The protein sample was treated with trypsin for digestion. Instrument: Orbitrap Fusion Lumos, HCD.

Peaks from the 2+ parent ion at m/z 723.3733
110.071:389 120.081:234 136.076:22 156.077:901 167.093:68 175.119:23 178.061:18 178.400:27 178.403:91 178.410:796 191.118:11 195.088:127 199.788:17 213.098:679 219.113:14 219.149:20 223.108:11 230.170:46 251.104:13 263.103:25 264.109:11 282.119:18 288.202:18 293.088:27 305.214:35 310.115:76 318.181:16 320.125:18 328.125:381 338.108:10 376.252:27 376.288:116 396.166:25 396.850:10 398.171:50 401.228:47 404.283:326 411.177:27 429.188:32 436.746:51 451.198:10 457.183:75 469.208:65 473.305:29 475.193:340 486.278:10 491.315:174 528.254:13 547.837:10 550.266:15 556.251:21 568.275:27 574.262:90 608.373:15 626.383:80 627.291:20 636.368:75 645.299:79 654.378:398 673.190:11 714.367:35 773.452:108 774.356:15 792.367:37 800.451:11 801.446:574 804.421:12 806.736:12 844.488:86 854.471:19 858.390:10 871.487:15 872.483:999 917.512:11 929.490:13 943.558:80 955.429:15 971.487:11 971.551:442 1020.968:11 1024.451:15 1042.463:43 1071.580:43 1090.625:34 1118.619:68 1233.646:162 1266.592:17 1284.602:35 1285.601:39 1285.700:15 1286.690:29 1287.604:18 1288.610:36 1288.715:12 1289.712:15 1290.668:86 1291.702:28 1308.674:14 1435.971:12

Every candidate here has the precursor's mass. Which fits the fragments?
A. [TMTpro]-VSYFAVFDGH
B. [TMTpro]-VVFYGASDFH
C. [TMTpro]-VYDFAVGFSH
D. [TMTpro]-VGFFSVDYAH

Select A ([TMTpro]-VSYFAVFDGH). The b and y ion matches total 18 for A, 4 for B, 4 for C and 5 for D.

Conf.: secure, 99%
Peaks accounted for: 110.071 immonium H; 120.081 immonium F; 136.076 immonium Y; 156.077 y1; 191.118 internal FA-CO; 195.088 y2-H2O; 213.098 y2; 219.113 internal FA; 223.108 internal SY-CO; 251.104 internal SY; 263.103 internal FD; 305.214 tag ion; 310.115 y3-H2O; 318.181 internal FAV; 320.125 internal FDG; 328.125 y3; 376.288 a1; 398.171 internal SYF; 404.283 b1; 457.183 y4-H2O; 469.208 internal SYFA; 473.305 b2-H2O; 475.193 y4; 491.315 b2; 556.251 y5-H2O; 574.262 y5; 626.383 a3; 627.291 y6-H2O; 636.368 b3-H2O; 645.299 y6; 654.378 b3; 714.367 prec-H2O++; 773.452 a4; 774.356 y7-H2O; 792.367 y7; 801.446 b4; 844.488 a5; 854.471 b5-H2O; 872.483 b5; 943.558 a6; 955.429 y8; 971.551 b6; 1024.451 y9-H2O; 1042.463 y9; 1090.625 a7; 1118.619 b7; 1233.646 b8; 1290.668 b9